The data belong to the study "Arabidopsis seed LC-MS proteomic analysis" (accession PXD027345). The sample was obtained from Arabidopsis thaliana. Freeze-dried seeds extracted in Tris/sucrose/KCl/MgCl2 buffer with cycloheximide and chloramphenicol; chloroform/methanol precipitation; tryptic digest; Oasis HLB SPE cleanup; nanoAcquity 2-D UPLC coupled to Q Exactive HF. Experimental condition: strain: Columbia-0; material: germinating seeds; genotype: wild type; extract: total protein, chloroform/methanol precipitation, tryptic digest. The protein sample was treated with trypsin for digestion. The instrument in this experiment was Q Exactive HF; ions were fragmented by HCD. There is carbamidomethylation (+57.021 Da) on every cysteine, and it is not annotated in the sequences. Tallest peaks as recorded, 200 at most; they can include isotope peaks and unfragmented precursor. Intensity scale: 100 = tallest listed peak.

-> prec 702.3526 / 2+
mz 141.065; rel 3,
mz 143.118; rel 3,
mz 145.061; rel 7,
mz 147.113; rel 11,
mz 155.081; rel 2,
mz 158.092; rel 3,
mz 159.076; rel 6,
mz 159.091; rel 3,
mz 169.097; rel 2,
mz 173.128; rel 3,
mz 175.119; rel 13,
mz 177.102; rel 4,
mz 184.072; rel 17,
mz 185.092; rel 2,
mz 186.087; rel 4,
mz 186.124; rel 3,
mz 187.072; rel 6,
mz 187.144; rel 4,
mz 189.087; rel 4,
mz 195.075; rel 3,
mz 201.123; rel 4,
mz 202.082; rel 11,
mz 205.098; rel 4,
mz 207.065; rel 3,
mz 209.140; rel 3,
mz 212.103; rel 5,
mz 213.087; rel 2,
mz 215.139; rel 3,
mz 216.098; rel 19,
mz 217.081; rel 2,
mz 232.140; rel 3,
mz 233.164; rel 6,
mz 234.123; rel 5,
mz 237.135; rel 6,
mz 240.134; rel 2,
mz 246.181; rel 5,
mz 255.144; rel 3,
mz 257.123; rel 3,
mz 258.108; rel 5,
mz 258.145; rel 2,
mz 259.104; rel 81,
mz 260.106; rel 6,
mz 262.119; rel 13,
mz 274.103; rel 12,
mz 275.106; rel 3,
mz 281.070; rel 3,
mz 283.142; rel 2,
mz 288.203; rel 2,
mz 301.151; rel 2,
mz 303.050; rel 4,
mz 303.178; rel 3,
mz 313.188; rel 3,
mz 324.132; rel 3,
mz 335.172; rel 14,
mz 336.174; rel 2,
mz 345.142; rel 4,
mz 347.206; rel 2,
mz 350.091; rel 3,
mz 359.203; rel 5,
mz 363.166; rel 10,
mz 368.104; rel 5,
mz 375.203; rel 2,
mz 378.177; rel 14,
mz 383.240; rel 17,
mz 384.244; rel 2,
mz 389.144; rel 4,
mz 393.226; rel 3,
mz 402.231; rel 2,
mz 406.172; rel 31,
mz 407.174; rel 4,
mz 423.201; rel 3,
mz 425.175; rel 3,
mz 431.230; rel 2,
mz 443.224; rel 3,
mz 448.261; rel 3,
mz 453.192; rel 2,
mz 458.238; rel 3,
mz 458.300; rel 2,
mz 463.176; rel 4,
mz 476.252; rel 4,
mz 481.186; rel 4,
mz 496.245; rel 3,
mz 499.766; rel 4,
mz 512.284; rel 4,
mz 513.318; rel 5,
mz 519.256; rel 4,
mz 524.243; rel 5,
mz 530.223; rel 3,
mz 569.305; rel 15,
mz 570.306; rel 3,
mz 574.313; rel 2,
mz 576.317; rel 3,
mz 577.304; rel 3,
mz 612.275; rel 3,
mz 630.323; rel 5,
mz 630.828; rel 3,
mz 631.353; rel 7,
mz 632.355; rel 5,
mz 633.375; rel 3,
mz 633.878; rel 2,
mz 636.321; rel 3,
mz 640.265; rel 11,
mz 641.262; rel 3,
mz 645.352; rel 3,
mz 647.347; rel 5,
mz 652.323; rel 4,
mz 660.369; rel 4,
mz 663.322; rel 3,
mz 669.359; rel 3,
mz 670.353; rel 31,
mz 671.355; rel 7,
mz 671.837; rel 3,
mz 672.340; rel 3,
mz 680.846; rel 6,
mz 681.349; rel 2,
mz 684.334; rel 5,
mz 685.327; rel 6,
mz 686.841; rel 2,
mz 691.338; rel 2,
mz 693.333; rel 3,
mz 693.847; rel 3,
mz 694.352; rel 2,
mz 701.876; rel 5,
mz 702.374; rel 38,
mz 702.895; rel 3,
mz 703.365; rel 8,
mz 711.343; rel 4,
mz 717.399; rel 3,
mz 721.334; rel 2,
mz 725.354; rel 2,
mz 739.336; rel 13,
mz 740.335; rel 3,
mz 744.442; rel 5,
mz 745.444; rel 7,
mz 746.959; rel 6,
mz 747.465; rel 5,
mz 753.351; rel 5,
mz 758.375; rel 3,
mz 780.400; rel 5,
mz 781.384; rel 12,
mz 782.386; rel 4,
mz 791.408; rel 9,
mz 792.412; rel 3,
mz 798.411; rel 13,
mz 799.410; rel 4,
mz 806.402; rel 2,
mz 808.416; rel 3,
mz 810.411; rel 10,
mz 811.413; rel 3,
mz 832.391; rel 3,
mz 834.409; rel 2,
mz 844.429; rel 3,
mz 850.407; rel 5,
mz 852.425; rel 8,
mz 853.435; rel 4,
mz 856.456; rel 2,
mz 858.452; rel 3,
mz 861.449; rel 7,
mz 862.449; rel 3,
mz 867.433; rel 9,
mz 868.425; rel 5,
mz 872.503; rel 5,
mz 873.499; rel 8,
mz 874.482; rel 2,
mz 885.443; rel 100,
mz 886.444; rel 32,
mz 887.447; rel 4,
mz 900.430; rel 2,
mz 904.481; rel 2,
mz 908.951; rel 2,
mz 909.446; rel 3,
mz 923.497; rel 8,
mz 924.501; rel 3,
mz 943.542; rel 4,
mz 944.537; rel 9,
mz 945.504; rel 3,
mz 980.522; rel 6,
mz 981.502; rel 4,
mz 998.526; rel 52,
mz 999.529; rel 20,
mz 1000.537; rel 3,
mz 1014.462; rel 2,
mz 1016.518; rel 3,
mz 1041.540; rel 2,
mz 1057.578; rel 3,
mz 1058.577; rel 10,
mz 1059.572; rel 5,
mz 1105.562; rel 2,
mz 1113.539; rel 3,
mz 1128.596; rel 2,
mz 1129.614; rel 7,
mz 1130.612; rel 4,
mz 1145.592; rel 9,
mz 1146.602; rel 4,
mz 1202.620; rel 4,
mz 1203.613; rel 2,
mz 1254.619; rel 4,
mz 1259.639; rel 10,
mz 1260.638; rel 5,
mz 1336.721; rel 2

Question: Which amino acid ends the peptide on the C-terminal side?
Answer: Lysine, symbol K.

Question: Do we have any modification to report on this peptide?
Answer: Yes, specifically carbamylation on the N-terminus.

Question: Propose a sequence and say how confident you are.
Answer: {"(+43.01)-TGGFLSQTGEHVK": "good"}

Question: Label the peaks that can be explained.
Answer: 141.065 (int. TG-H2O) | 145.061 (b1) | 147.113 (y1) | 159.076 (int. TG) | 173.128 (int. LS-CO) | 177.102 (int. GF-CO) | 184.072 (b2-H2O) | 187.072 (int. GE) | 201.123 (int. LS) | 202.082 (b2) | 205.098 (int. GF) | 209.140 (int. HV-CO) | 216.098 (int. SQ) | 237.135 (int. HV) | 246.181 (y2) | 259.104 (b3) | 260.106 (b3 13C) | 262.119 (int. GGF) | 324.132 (int. GEH) | 375.203 (int. GGFL) | 378.177 (a4) | 383.240 (y3) | 384.244 (y3 13C) | 406.172 (b4) | 407.174 (b4 13C) | 423.201 (int. GEHV) | 425.175 (int. TGEH) | 443.224 (y8²⁺) | 476.252 (int. FLSQ) | 499.766 (y9²⁺) | 512.284 (y4) | 519.256 (b5) | 569.305 (y5) | 570.306 (y5 13C) | 630.323 (y12²⁺) | 630.828 (y12²⁺ 13C) | 670.353 (y6) | 671.355 (y6 13C) | 780.400 (y7-H2O) | 781.384 (y7-NH3) | 782.386 (y7-NH3 13C) | 798.411 (y7) | 799.410 (y7 13C) | 867.433 (y8-H2O) | 868.425 (y8-NH3) | 885.443 (y8) | 886.444 (y8 13C) | 887.447 (y8 13C2) | 980.522 (y9-H2O) | 981.502 (y9-NH3) | 998.526 (y9) | 999.529 (y9 13C) | 1000.537 (y9 13C2) | 1145.592 (y10) | 1146.602 (y10 13C) | 1202.620 (y11) | 1203.613 (y11 13C) | 1259.639 (y12) | 1260.638 (y12 13C)

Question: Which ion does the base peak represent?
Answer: The ion at m/z 885.443 is y8, corresponding to the last 8 residues (SQTGEHVK), charge 1+.

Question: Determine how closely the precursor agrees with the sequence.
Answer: A theoretical m/z of 702.3493 puts the error at +4.7 ppm.

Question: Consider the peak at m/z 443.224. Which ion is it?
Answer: The signal at m/z 443.224 is annotated y8²⁺: the last 8 residues (SQTGEHVK), charge 2+.